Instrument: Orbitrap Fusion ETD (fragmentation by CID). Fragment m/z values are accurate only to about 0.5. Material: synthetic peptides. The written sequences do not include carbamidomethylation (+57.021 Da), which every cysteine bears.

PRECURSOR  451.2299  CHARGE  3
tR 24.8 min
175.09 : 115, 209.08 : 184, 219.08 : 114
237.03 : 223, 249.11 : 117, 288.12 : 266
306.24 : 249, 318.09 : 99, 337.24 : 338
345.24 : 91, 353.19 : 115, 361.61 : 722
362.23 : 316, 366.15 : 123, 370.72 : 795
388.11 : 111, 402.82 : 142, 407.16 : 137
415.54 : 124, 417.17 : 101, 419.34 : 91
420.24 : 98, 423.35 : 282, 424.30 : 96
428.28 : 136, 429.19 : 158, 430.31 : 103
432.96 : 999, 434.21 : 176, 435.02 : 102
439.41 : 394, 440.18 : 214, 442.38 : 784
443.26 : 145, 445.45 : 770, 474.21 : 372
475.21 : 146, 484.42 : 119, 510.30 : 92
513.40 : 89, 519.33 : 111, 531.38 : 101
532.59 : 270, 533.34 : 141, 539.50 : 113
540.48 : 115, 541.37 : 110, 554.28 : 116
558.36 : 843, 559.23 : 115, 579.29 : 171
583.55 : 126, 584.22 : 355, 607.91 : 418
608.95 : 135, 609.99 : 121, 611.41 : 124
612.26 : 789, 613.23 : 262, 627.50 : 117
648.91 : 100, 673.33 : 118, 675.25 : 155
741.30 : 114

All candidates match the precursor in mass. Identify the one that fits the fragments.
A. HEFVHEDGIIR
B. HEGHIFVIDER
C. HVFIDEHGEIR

Final answer: C, HVFIDEHGEIR.

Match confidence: 0.99
Interpreted peaks: 175.09 -> y1+, 209.08 -> a2+ or y3++, 219.08 -> b2-H2O+, 237.03 -> b2+, 249.11 -> b4++, 288.12 -> y2+, 306.24 -> y5++, 366.15 -> b3-H2O+, 370.72 -> y6++, 417.17 -> y3+, 428.28 -> y7++, 439.41 -> b7++, 445.45 -> parent-H2O+++, 474.21 -> y4+, 475.21 -> y4+ M+1, 532.59 -> b9++, 558.36 -> y9++, 607.91 -> y10++, 611.41 -> y5+, 612.26 -> b5+, 613.23 -> b5+ M+1, 741.30 -> b6+